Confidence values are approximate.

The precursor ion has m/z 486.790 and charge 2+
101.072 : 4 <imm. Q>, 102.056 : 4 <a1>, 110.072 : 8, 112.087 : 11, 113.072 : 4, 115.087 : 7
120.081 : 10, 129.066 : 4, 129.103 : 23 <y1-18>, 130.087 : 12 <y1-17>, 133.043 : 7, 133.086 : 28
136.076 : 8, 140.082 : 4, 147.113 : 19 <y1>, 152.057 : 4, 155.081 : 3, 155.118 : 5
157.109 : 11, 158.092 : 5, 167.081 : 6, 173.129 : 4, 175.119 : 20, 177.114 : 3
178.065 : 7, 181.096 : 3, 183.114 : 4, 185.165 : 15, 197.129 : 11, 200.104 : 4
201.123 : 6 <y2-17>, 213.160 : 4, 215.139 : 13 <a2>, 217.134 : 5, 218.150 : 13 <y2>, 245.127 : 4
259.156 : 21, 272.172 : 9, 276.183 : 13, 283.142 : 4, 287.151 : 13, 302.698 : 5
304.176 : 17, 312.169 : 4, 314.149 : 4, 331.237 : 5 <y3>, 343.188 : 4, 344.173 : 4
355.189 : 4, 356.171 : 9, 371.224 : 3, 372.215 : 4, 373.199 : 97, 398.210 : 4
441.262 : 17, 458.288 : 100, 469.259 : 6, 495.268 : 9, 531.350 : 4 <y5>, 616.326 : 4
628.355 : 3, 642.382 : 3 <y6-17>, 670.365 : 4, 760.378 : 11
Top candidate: ELAQTVIAK [90%]
Modified residues: none
Intensity explained: 16%
Bond coverage: 4 of 8
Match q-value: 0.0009
Taxon: Neurospora crassa
Observed mass: 971.565 Da
Residues the ladder does not order: E1-Q4, T5-V6

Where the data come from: Sample source (organism): Neurospora crassa. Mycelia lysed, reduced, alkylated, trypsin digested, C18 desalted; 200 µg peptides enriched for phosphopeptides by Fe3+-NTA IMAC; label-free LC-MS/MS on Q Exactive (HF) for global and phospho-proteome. Proteins were subjected to digestion with trypsin.